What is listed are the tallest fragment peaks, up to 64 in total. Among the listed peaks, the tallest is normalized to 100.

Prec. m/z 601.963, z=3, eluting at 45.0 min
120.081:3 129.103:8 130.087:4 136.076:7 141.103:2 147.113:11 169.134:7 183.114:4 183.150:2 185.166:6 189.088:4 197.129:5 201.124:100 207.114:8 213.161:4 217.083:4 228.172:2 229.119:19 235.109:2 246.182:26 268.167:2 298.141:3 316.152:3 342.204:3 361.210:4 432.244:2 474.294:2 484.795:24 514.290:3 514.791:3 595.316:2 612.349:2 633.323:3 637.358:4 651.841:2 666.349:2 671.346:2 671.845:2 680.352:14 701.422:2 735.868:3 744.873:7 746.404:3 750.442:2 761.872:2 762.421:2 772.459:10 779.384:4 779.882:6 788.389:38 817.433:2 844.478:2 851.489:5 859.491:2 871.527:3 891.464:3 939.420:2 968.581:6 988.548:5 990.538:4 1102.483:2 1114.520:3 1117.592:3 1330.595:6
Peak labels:
147.113  y1+
246.182  y2+
361.210  y3+
474.294  y4+
637.358  y5+
750.442  y6+
851.489  y7+
988.548  y8+
1117.592  y9+
651.841  y11++
680.352  y12++
744.873  y13++
788.389  y14++
229.119  b2+
316.152  b3+
1330.595  b12+
129.103  y1-H2O+
130.087  y1-NH3+
228.172  y2-H2O+
671.346  y12-H2O++
671.845  y12-NH3++
735.868  y13-H2O++
779.384  y14-H2O++
779.882  y14-NH3++
298.141  b3-H2O+
201.124  a2+
189.088  internal-SE-CO
217.083  internal-SE
136.076  imm. Y
Best candidate: DLSEGNAEHTLYLDVK
Est. probability: 99%
Mods: none
Chemical formula: C78H122N20O29
Monoisotopic mass: 1802.8687 Da
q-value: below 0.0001
Neutral mass: 1802.867 Da
Stretches of unproven order: D1-L2, N6-A7
Probable co-eluting peptide: AYPVAEAVALAK (2+, m/z 601.84): b2+ 235.109, y7+ 701.422, y8+ 772.459, y9+ 871.527, y10+ 968.581

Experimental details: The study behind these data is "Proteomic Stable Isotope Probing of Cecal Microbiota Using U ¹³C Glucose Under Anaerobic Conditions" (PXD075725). Recorded for this sample: organism: mouse cecal microbiota; treatment: 100% U-13C glucose labelling; medium: deoxygenated M9 medium with 0.3 g/L sodium thioglycolate; setting: anaerobic incubation. Proteins were digested with trypsin. Mass spectrometer: Orbitrap Fusion Lumos. Fragmentation method: HCD.